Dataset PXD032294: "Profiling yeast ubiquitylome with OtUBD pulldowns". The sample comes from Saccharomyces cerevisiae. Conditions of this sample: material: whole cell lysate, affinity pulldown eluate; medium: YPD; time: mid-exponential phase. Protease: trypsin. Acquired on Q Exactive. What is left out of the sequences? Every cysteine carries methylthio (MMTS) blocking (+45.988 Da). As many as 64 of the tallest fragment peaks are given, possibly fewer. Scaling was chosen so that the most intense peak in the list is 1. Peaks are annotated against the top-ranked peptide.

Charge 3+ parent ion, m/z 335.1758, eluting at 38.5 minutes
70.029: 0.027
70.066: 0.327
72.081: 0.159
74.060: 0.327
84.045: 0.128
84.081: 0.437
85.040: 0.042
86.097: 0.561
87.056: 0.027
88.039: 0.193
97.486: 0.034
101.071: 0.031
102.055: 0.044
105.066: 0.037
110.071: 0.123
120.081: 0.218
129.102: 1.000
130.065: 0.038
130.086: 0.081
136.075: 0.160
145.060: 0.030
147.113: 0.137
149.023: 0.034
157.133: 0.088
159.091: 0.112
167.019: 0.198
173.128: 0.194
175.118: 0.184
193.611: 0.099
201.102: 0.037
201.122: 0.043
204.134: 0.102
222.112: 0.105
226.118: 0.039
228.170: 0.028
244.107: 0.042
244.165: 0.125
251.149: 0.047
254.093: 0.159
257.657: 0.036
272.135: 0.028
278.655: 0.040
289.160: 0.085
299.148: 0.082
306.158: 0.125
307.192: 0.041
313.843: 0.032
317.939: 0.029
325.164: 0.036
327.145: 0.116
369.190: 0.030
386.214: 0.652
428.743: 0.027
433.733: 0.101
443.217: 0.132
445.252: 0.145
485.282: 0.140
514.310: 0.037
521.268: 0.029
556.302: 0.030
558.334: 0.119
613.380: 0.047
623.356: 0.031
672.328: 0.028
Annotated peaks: 386.214 -> y3 | 84.081 -> immonium K-NH3 | 70.066 -> immonium P | 175.118 -> y1 | 72.081 -> immonium V | 327.145 -> b3-CH4SO | 159.091 -> immonium W | 193.611 -> y3^2 | 289.160 -> y2 | 613.380 -> y5 | 307.192 -> y5^2 | 514.310 -> y4 | 257.657 -> y4^2 | 313.843 -> precursor-CH4SO^3 | 369.190 -> y3-NH3 | 272.135 -> y2-NH3 | 87.056 -> immonium N | 428.743 -> y7^2
Proposed peptides: {"M[+15.9949]GWVKPNR": "99%"}
Modified residues: oxidation on M1 | Mass error: -1.3 ppm | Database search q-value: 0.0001 | Protein: ATP-dependent permease PDR12 (PDR12, Q02785) | Residues the ladder does not order: G2-W3